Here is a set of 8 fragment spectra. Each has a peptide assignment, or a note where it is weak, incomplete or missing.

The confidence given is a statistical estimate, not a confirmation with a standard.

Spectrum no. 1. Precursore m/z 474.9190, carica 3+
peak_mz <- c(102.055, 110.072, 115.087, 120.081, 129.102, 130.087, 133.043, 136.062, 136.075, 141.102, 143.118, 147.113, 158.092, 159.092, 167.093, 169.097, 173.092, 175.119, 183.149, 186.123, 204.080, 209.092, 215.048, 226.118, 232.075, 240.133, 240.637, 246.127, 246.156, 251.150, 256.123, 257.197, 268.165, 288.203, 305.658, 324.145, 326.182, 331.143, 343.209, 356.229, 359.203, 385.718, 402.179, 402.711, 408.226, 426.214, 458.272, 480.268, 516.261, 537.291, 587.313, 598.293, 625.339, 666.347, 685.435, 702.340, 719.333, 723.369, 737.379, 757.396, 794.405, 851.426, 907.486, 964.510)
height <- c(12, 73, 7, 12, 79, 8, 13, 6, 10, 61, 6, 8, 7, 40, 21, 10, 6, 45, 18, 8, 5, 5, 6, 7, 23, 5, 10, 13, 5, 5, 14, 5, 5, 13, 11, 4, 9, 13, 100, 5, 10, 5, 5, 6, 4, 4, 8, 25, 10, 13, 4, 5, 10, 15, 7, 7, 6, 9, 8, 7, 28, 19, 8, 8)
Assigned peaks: no ion series assigned
Plausible peptides: unidentified

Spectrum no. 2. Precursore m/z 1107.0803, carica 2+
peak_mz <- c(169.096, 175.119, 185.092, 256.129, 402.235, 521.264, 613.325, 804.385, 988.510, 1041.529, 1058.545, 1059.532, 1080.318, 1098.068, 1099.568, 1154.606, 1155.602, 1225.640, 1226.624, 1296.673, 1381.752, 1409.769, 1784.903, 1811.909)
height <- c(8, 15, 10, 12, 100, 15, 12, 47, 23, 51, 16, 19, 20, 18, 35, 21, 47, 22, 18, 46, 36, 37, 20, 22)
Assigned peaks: no ion series assigned
Plausible peptides: none found

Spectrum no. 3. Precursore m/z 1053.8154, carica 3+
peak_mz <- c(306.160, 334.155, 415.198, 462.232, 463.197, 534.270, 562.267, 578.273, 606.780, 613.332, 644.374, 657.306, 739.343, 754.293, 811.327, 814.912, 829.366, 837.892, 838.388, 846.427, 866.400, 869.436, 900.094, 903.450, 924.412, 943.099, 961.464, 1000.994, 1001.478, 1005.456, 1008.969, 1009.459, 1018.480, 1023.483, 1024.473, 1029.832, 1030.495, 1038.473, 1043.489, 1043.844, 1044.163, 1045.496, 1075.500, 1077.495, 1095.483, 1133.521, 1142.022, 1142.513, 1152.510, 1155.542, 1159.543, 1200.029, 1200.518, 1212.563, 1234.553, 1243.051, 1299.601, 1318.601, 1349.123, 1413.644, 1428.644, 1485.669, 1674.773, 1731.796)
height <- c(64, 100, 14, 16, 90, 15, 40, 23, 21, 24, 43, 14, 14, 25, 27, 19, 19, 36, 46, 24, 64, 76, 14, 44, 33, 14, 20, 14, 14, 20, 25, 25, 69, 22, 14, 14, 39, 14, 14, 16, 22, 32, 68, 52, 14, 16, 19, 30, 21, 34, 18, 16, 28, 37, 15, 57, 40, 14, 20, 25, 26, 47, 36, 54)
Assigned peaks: 644.374 [y_5]; 846.427 [y_7]; 961.464 [y_8]; 1018.480 [y_9]; 1155.542 [y_10]; 578.273 [y_10 2+]; 1318.601 [y_11]; 1674.773 [y_15]; 837.892 [y_15 2+]; 1008.969 [y_18 2+]; 1077.495 [y_19 2+]; 1142.022 [y_20 2+]; 1243.051 [y_22 2+]; 1299.601 [y_23 2+]; 1349.123 [y_24 2+]; 1413.644 [y_25 2+]; 334.155 [b_2]; 463.197 [b_3]; 562.267 [b_4]; 1200.518 [b_10]; 657.306 [b_11 2+]; 1485.669 [b_12]; 829.366 [y_15-NH3 2+]; 306.160 [a_2]; 534.270 [a_4]; 415.198 [internal WEV]; 838.388 [y_15 2+ isotope]
Plausible peptides: {"FWEVISDEHGID(cam)PTGTYHGDSDLQLDR": 0.25, "FWEVISDEHGIDPTGTYHGDSD(cam)LQLDR": 0.25, "FWEVISDEHGIDPTGTYH(cam)GDSDLQLDR": 0.10, "FWEVISDEHGIDPTGTYHGD(cam)SDLQLDR": 0.05}

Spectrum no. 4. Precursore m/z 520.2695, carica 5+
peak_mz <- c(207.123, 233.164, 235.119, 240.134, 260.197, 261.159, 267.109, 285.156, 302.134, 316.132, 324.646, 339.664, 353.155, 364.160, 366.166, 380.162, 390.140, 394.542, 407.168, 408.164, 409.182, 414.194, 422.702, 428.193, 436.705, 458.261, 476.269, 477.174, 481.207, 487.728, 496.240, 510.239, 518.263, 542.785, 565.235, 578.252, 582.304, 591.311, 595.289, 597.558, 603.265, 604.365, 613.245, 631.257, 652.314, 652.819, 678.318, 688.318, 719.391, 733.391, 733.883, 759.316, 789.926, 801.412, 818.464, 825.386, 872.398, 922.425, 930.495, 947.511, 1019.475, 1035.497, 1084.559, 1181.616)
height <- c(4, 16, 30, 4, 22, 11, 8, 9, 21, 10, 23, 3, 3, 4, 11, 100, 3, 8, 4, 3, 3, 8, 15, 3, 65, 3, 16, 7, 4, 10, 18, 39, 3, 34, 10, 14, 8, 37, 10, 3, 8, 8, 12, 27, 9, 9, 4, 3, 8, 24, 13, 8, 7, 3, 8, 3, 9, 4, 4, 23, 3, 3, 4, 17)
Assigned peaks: 260.197 [y_2]; 476.269 [y_4]; 604.365 [y_5]; 719.391 [y_6]; 818.464 [y_7]; 947.511 [y_8]; 1084.559 [y_9]; 542.785 [y_9 2+]; 1181.616 [y_10]; 591.311 [y_10 2+]; 394.542 [y_10 3+]; 733.391 [y_13 2+]; 789.926 [y_14 2+]; 407.168 [b_3]; 631.257 [b_5]; 316.132 [b_5 2+]; 759.316 [b_6]; 380.162 [b_6 2+]; 872.398 [b_7]; 436.705 [b_7 2+]; 1019.475 [b_8]; 510.239 [b_8 2+]; 595.289 [b_10 2+]; 652.314 [b_11 2+]; 458.261 [y_4-H2O]; 582.304 [y_10-H2O 2+]; 613.245 [b_5-H2O]; 428.193 [b_7-NH3 2+]; 603.265 [a_5]; 207.123 [internal PH-CO]; 233.164 [internal LF-CO]; 235.119 [internal PH]; 261.159 [internal LF]; 267.109 [internal HE]; 285.156 [internal IGN]; 353.155 [internal SHQ]; 364.160 [internal PHE]; 481.207 [internal HEVD]; 565.235 [internal PDSHQ]; 678.318 [internal PDSHQL]; 652.819 [b_11 2+ isotope]
Plausible peptides: {"(cam)-HPDSHQLFIGNLPHEVDKSELK": 0.45, "HPD(cam)SHQLFIGNLPHEVDKSELK": 0.20, "HPDSH(cam)QLFIGNLPHEVDKSELK": 0.05}

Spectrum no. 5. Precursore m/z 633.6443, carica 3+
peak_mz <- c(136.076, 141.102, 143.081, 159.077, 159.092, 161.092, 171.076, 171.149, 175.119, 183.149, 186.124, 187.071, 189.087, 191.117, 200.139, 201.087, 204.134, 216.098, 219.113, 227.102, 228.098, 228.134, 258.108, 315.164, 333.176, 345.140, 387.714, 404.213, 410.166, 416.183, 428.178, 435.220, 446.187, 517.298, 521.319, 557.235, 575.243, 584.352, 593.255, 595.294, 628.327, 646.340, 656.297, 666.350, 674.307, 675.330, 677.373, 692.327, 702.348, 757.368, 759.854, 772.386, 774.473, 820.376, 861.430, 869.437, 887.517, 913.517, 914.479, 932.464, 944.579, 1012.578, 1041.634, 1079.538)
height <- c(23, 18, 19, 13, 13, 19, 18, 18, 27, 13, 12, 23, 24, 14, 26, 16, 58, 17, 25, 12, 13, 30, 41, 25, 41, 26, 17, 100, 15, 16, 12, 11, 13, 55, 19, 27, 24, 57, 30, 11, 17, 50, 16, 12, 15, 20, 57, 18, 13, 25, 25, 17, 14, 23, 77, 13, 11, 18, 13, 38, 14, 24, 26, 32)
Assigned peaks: 204.134 [y_1]; 333.176 [y_2]; 404.213 [y_3]; 517.298 [y_4]; 646.340 [y_5]; 861.430 [y_7]; 932.464 [y_8]; 1079.538 [y_9]; 189.087 [b_2]; 446.187 [b_5]; 593.255 [b_6]; 692.327 [b_7]; 820.376 [b_8]; 186.124 [y_1-H2O]; 315.164 [y_2-H2O]; 628.327 [y_5-H2O]; 757.368 [y_6-NH3]; 595.294 [y_10-H2O 2+]; 171.076 [b_2-H2O]; 228.098 [b_3-H2O]; 428.178 [b_5-H2O]; 575.243 [b_6-H2O]; 674.307 [b_7-H2O]; 161.092 [a_2]; 159.077 [internal TG]; 187.071 [internal GE]; 191.117 [internal AF-CO]; 200.139 [internal VQ-CO]; 201.087 [internal EA]; 216.098 [internal SQ]; 219.113 [internal AF]; 228.134 [internal VQ]; 258.108 [internal QE]; 345.140 [internal SQE]
Plausible peptides: {"STGEAFVQFASQEIAEK(cam)": 0.75}

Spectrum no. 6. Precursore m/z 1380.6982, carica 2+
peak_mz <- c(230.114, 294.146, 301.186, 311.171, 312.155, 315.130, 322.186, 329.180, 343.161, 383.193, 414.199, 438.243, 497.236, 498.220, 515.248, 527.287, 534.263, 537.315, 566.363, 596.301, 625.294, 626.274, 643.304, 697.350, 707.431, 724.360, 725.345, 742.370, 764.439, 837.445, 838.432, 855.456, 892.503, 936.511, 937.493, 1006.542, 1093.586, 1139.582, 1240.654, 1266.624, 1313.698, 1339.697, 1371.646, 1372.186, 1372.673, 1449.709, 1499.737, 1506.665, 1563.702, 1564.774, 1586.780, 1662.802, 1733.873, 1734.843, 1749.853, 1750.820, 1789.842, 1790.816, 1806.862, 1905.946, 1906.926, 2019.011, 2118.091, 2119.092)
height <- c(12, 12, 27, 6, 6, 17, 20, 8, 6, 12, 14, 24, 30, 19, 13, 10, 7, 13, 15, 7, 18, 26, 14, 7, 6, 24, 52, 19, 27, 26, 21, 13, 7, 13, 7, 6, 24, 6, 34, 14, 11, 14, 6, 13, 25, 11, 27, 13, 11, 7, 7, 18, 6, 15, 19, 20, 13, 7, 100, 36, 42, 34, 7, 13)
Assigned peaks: 301.186 [y_2]; 438.243 [y_3]; 537.315 [y_4]; 707.431 [y_6]; 764.439 [y_7]; 892.503 [y_8]; 1006.542 [y_9]; 1093.586 [y_10]; 1240.654 [y_11]; 1339.697 [y_12]; 1499.737 [y_13]; 1662.802 [y_14]; 1749.853 [y_15]; 1806.862 [y_16]; 1905.946 [y_17]; 2019.011 [y_18]; 2118.091 [y_19]; 230.114 [b_2]; 329.180 [b_3]; 515.248 [b_5]; 643.304 [b_6]; 742.370 [b_7]; 855.456 [b_8]; 1789.842 [y_16-NH3]; 311.171 [b_3-H2O]; 312.155 [b_3-NH3]; 383.193 [b_4-NH3]; 497.236 [b_5-H2O]; 498.220 [b_5-NH3]; 625.294 [b_6-H2O]; 626.274 [b_6-NH3]; 724.360 [b_7-H2O]; 725.345 [b_7-NH3]; 837.445 [b_8-H2O]; 838.432 [b_8-NH3]; 936.511 [b_9-H2O]; 937.493 [b_9-NH3]; 1372.186 [precursor-NH3 2+]; 315.130 [internal ADQ]; 343.161 [internal DQV]; 414.199 [internal VADQ]; 2119.092 [y_19 isotope]
Plausible peptides: {"QTVADQVLVGSYC(cam)VFSNQGGLVHPK(cam)": 0.30, "QTVADQVLVGSYC(cam)VFSNQGGLVH(cam)PK": 0.20}

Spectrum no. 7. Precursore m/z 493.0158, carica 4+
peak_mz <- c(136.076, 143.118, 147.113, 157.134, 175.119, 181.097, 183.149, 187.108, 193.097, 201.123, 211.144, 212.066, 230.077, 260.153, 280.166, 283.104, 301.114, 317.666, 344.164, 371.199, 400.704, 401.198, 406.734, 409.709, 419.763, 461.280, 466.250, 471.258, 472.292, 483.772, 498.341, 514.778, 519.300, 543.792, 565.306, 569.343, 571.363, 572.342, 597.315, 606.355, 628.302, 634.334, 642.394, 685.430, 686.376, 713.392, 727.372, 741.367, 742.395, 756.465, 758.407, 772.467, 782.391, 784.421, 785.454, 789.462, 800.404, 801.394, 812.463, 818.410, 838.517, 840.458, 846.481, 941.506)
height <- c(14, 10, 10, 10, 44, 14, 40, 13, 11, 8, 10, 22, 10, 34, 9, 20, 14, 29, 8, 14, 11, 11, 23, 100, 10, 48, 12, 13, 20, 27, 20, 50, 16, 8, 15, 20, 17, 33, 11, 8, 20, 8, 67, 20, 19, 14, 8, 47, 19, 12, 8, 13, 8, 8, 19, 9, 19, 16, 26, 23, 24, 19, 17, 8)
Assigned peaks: 175.119 [y_1]; 519.300 [y_4]; 260.153 [y_4 2+]; 317.666 [y_5 2+]; 818.410 [y_7]; 409.709 [y_7 2+]; 466.250 [y_8 2+]; 514.778 [y_9 2+]; 565.306 [y_10 2+]; 569.343 [b_5]; 371.199 [b_6 2+]; 840.458 [b_7]; 941.506 [b_8]; 471.258 [b_8 2+]; 800.404 [y_7-H2O]; 801.394 [y_7-NH3]; 400.704 [y_7-H2O 2+]; 401.198 [y_7-NH3 2+]; 143.118 [a_2]; 812.463 [a_7]
Plausible peptides: {"IGRIED(cam)VTPIPSDSTRR": 0.55, "(cam)-IGRIEDVTPIPSDSTRR": 0.15}

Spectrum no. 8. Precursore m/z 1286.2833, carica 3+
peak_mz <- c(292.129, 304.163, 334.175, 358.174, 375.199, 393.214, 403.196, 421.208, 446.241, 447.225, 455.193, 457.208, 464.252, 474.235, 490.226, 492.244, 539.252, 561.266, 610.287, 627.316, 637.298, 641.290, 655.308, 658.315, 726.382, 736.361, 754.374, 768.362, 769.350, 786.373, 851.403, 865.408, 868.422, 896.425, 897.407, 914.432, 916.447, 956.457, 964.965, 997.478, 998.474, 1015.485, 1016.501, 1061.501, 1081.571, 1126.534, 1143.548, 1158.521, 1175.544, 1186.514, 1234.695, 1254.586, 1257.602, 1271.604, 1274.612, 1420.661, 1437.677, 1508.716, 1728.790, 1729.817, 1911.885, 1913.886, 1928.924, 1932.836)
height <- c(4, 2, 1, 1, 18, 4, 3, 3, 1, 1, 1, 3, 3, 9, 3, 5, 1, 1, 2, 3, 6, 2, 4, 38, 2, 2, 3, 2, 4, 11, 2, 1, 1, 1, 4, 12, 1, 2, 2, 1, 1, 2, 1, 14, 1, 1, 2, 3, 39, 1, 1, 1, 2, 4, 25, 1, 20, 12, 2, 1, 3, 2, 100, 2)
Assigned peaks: no ion series assigned
Plausible peptides: unidentified

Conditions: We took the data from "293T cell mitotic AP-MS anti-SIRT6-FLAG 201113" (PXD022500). Sample species: Homo sapiens. Experimental condition: strain: HEK293T; material: cells; treatment: paclitaxel (mitotic arrest); time: mitosis; medium: DMEM with 10% fetal bovine serum; extract: anti-FLAG immunoprecipitation, in-gel digest. Digested with trypsin. Acquisition details: instrument Q Exactive HF, fragmentation HCD.